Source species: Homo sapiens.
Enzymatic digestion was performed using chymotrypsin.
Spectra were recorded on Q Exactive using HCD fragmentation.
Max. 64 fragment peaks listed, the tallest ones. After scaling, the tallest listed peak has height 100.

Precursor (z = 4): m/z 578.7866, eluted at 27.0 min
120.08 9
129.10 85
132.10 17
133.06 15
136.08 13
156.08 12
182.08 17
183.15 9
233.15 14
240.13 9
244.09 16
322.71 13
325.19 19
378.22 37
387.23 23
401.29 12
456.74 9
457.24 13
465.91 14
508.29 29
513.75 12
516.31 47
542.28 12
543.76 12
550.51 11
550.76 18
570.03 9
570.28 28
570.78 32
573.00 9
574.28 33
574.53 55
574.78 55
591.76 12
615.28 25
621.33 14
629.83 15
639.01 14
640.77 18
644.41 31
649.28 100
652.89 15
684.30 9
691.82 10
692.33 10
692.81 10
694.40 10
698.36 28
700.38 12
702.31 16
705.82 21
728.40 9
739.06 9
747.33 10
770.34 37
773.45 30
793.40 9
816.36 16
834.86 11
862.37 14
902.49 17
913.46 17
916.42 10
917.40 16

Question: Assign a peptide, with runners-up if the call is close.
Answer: ANRSGESNTHQDIEEKDRLL, 0.99

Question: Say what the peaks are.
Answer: 132.10 is y1; 401.29 is y3; 516.31 is y4; 644.41 is y5; 322.71 is y5^2+; 773.45 is y6; 387.23 is y6^2+; 902.49 is y7; 508.29 is y8^2+; 629.83 is y10^2+; 698.36 is y11^2+; 465.91 is y11^3+; 615.28 is b6; 702.31 is b7; 816.36 is b8; 917.40 is b9; 591.76 is b11^2+; 649.28 is b12^2+; 705.82 is b13^2+; 770.34 is b14^2+; 834.86 is b15^2+; 378.22 is y6-18^2+; 621.33 is y10-17^2+; 684.30 is b7-18; 640.77 is b12-17^2+; 574.28 is p-18^4+; 574.53 is p-17^4+; 244.09 is int. QD; 574.78 is p-17^4+ M+1

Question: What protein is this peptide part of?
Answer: ATP-dependent clpX-like chaperone, mitochondrial (CLPX, O76031), residues 460 to 479.

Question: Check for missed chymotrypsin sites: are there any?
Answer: 1, after L19.

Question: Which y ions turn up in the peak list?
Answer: y1, y3, y4, y5, y6, y7, y8, y10 and y11.